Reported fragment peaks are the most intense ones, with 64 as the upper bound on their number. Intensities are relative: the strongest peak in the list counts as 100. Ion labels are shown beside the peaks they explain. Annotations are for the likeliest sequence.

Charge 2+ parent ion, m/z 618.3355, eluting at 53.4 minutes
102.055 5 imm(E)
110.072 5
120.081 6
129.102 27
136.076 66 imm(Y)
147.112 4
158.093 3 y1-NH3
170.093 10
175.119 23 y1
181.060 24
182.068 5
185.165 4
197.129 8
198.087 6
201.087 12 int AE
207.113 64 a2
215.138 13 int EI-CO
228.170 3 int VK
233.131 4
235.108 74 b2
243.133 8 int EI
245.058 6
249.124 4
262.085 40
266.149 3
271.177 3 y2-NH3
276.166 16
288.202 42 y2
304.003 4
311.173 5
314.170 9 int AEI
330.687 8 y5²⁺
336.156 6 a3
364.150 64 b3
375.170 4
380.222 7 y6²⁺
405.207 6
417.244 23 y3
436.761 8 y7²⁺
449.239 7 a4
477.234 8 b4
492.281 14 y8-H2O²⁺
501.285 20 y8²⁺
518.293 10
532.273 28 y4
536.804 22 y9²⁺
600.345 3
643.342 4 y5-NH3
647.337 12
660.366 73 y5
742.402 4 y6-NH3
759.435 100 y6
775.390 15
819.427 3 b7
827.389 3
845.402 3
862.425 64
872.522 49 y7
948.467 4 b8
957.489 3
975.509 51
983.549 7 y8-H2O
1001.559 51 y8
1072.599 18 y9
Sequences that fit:
* YAEIVKDEIR (very strong)
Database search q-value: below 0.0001
Source protein: Dihydroxy-acid dehydratase (ilvD, A0AAI8QGD6)
Residues: 53-62
Species: Helicobacter cinaedi
Measured neutral mass: 1234.656 Da
Probably mixed in: NM[Oxidation]ISQELETR (2+), giving 262.085 (b2), 276.166 (y2), 375.170 (b3), 405.207 (y3), 518.293 (y4), 647.337 (y5), 775.390 (y6), 862.425 (y7), 975.509 (y8)

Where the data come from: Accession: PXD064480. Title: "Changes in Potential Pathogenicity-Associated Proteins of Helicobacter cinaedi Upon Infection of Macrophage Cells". Sample source (organism): Helicobacter cinaedi CCUG 18818 = ATCC BAA-847. Experimental condition: strain: ATCC BAA-847. The protein sample was treated with trypsin for digestion. Tandem mass spectra were obtained on Q Exactive HF.